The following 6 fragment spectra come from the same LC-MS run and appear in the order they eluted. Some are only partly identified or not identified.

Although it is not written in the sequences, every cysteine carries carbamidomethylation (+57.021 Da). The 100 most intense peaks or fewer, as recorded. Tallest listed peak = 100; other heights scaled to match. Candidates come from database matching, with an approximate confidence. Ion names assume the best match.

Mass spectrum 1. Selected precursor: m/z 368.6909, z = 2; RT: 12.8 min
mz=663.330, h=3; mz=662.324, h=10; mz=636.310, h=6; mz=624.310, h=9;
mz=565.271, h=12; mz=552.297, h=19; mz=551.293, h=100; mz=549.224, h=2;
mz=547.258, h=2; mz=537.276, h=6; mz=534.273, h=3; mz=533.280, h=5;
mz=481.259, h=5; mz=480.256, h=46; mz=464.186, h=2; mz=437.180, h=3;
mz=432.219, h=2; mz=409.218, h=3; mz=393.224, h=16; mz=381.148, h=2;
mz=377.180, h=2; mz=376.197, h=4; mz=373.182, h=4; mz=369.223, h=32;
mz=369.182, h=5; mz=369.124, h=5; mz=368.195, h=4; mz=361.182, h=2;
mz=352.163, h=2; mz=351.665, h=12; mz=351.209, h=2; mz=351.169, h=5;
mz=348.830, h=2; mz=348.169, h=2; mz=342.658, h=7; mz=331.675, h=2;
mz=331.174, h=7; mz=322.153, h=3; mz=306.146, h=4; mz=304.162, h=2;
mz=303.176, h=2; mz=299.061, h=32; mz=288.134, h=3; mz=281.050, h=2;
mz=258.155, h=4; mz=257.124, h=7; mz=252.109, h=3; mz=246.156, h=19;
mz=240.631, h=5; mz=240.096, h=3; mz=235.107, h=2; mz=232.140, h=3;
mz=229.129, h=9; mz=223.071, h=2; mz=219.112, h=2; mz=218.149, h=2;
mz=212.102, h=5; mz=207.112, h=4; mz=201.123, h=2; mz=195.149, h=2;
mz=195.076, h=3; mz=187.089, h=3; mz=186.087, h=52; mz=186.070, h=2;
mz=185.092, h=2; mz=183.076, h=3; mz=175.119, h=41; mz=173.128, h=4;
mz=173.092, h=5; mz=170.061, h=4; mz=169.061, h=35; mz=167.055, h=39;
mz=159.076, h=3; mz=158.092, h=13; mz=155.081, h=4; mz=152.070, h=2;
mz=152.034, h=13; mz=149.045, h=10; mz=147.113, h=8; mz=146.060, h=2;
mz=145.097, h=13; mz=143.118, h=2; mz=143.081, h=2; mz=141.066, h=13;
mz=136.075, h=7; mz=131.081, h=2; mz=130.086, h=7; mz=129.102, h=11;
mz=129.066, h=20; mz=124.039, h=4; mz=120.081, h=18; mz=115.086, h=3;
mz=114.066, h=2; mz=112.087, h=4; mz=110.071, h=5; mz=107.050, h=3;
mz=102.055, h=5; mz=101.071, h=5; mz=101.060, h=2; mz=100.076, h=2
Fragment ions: 175.119 (y1), 246.156 (y2), 393.224 (y3), 480.256 (y4), 240.631 (y4^2), 551.293 (y5), 186.087 (b2), 257.124 (b3), 376.197 (y3-17), 533.280 (y5-18), 662.324 (y6-17), 331.174 (y6-18^2), 169.061 (b2-17), 240.096 (b3-17), 158.092 (a2), 229.129 (a3), 131.081 (int AS-28), 141.066 (int AS-18), 159.076 (int AS), 207.112 (int SF-28), 219.112 (int FA), 235.107 (int SF), 288.134 (int ASF-18), 306.146 (int ASF), 377.180 (int ASFA), 101.071 (Imm-Q), 112.087 (Imm-R-17), 120.081 (Imm-F), 187.089 (b2 iso1), 331.675 (y6-18^2 iso1), 481.259 (y4 iso1), 552.297 (y5 iso1), 663.330 (y6-17 iso1)
Proposed sequence: GQASFAR (more likely than not, 80%) / anything else (less likely, 20%)

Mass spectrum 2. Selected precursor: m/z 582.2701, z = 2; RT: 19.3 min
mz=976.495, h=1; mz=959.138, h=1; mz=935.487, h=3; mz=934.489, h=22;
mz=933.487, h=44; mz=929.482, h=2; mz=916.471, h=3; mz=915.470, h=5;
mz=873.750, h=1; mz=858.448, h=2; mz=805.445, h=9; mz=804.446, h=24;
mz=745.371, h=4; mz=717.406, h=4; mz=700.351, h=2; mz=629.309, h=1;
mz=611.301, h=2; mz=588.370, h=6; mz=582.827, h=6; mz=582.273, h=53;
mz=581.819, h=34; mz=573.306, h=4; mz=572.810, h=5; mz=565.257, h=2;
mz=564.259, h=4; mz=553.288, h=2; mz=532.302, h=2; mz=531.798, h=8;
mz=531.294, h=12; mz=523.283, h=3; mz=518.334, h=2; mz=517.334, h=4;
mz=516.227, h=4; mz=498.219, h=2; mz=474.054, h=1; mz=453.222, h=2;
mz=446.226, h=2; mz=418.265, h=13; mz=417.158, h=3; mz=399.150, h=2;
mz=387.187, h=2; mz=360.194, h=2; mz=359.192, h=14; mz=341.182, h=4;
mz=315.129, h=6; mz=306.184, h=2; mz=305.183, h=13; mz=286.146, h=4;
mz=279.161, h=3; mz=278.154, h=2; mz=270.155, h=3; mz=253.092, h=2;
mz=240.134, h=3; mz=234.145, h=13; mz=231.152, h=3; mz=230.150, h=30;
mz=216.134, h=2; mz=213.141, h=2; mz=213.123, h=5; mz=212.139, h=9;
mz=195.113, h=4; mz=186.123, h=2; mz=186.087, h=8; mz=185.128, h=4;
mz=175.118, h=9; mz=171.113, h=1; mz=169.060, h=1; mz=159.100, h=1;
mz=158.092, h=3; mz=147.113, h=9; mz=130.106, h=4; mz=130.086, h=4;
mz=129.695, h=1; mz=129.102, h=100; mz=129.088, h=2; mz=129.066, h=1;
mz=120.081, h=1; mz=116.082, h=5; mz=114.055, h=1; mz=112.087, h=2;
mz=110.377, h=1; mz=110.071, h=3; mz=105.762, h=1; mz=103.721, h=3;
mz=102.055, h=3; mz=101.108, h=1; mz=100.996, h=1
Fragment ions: -
Proposed sequence: no confident match
Several fragments fit a peptide of similar m/z: TKESEAVLASK/2 at m/z 581.82, with 147.113 (y1), 230.150 (b2), 234.145 (y2), 305.183 (y3), 359.192 (b3), 418.265 (y4), 446.226 (b4), 517.334 (y5), 588.370 (y6), 745.371 (b7), 804.446 (y8), 933.487 (y9)

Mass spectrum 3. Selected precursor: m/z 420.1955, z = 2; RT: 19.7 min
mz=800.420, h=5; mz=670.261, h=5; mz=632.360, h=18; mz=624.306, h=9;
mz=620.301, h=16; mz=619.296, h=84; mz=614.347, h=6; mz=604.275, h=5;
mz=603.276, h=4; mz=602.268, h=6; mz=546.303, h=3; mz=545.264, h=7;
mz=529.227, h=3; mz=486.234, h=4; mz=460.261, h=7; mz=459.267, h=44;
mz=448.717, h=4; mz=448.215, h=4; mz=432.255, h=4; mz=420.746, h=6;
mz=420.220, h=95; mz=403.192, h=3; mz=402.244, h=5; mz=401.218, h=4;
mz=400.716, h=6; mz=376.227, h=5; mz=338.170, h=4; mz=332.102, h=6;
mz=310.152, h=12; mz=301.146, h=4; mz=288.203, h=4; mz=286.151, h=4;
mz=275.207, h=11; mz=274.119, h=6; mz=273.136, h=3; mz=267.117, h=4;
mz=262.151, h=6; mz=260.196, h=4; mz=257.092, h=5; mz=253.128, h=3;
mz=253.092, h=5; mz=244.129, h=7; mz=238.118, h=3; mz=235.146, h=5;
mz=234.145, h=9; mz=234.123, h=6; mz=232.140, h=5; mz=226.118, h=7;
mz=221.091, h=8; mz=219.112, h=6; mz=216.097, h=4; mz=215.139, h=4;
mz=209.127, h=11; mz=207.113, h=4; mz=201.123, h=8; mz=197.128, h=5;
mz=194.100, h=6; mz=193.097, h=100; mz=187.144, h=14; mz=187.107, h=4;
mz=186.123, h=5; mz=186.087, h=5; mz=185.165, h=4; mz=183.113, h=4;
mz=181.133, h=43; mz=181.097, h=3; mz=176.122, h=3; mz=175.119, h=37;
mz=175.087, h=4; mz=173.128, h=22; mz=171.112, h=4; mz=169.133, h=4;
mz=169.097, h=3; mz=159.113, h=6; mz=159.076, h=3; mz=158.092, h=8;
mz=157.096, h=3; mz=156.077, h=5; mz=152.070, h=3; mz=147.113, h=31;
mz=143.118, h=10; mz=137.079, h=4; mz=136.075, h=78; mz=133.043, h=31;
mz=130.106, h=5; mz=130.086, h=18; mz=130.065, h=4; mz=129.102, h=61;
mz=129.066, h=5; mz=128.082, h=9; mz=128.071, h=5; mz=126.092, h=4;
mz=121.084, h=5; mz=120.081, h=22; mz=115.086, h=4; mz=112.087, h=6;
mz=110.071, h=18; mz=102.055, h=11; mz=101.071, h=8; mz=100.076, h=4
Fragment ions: 175.119 (y1), 288.203 (y2), 402.244 (y3), 459.267 (y4), 619.296 (y5), 310.152 (y5^2), 221.091 (b2), 158.092 (y1-17), 602.268 (y5-17), 193.097 (a2), 332.102 (int CGN), 112.087 (Imm-R-17), 133.043 (Imm-C(cam)), 136.075 (Imm-Y), 137.079 (Imm-Y iso1), 176.122 (y1 iso1), 194.100 (a2 iso1), 603.276 (y5-17 iso1), 620.301 (y5 iso1)
Proposed sequence: GYCGNIR (more likely than not, 75%) / anything else (less likely, 25%)

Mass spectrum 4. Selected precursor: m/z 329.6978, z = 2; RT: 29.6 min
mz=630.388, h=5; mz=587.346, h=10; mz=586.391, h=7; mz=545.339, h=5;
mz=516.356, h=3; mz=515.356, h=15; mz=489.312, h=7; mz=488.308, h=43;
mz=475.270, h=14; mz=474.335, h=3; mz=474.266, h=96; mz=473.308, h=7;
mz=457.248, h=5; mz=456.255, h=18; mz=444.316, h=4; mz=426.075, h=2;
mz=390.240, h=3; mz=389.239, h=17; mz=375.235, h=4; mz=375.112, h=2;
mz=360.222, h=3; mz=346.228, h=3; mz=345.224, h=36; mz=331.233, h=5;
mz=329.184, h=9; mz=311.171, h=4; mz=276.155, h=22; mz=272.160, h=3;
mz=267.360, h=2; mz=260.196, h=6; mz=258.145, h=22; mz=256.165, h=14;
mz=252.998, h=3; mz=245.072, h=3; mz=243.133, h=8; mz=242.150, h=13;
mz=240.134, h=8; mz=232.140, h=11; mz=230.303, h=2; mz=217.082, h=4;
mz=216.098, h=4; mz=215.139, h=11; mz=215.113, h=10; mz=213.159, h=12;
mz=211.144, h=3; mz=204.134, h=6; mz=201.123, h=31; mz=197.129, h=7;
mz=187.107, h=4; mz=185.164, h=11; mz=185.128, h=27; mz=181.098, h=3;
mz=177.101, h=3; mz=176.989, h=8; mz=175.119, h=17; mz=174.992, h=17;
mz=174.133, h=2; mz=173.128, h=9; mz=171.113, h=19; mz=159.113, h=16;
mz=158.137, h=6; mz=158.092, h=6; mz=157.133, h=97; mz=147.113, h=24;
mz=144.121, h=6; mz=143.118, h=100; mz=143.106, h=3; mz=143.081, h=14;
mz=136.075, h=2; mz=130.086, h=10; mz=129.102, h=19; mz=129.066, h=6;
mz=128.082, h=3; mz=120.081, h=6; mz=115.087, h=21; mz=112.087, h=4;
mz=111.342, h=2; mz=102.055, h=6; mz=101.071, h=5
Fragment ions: 147.113 (y1), 204.134 (y2), 474.266 (y5), 587.346 (y6), 185.128 (b2), 242.150 (b3), 129.102 (y1-18), 130.086 (y1-17), 187.107 (y2-17), 157.133 (a2), 158.137 (a2 iso1), 475.270 (y5 iso1)
Proposed sequence: ALGVNGK (about even, 45%) / anything else (about even, 55%)

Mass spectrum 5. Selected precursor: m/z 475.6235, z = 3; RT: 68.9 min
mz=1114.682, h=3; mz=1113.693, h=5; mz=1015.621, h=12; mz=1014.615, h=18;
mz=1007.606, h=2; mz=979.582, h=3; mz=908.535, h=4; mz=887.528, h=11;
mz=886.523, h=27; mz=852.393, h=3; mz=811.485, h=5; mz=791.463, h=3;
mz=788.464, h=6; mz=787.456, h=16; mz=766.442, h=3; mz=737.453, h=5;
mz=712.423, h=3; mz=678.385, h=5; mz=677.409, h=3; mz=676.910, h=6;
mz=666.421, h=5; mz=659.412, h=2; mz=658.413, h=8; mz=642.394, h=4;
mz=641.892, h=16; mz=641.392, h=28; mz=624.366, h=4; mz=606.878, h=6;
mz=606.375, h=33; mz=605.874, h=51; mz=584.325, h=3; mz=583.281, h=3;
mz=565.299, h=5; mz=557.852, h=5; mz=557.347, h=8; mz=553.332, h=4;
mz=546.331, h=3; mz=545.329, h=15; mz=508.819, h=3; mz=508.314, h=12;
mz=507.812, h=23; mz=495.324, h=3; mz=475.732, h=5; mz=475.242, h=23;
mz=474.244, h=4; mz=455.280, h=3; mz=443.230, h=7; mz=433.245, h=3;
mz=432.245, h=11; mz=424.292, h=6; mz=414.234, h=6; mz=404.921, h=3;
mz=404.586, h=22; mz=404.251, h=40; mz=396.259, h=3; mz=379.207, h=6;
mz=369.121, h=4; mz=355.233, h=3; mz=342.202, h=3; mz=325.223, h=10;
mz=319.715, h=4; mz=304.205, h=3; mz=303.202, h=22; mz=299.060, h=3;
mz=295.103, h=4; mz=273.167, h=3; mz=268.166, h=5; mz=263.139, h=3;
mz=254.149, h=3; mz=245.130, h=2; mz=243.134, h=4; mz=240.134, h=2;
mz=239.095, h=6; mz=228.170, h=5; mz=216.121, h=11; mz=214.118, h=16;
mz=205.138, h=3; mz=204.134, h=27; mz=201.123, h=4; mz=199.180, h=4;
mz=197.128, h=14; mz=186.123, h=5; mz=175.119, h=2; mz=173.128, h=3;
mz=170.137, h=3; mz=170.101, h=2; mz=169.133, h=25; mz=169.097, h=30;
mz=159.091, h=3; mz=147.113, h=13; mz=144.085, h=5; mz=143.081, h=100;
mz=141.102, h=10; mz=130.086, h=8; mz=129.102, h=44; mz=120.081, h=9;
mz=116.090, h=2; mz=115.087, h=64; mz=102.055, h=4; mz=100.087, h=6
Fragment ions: -
Proposed sequence: no reliable match

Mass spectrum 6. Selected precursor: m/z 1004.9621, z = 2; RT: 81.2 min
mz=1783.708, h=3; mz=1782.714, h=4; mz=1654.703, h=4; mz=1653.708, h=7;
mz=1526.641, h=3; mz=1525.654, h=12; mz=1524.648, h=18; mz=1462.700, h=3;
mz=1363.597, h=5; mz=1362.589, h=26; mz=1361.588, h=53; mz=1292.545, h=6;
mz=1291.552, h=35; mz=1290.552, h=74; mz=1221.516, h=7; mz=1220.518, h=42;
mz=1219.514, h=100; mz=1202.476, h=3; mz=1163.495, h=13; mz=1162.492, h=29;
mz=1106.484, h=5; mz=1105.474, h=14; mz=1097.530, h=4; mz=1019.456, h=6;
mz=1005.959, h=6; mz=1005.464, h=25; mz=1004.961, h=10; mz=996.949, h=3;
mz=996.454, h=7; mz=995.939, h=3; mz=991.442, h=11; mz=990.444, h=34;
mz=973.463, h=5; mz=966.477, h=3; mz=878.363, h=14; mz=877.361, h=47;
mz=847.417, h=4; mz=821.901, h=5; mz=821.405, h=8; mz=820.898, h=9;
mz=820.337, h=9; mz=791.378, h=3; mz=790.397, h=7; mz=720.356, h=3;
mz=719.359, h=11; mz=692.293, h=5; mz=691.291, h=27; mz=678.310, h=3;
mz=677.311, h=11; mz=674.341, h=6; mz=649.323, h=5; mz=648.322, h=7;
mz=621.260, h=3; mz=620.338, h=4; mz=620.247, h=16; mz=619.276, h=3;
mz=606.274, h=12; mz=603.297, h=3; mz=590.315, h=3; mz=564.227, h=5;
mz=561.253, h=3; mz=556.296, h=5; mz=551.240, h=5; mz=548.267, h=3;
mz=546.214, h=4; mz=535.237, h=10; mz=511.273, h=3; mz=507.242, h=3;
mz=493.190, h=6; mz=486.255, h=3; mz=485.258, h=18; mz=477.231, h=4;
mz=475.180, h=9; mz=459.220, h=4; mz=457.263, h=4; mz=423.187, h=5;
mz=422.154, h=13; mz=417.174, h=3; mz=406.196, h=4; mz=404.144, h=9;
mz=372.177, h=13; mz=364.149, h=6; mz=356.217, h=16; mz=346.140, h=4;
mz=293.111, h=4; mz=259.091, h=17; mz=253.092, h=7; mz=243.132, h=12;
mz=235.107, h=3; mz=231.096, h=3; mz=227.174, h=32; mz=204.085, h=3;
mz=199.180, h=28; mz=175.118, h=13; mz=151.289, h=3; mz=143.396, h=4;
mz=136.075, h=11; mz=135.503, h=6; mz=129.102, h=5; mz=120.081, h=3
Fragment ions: -
Proposed sequence: unidentified

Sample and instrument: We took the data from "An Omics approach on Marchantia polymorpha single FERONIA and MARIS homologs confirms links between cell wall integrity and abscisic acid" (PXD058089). The sample was taken from Marchantia polymorpha. The sample: run type: fraction series; material: thallus with rhizoids; pooled conditions: Tak-1, Tak-2, Mpfer-1, Mpmri-1; extract: strong cation exchange fractionation; fraction: SCX fraction 7. For digestion, trypsin was used. Recorded with HCD fragmentation (instrument: Q Exactive Plus).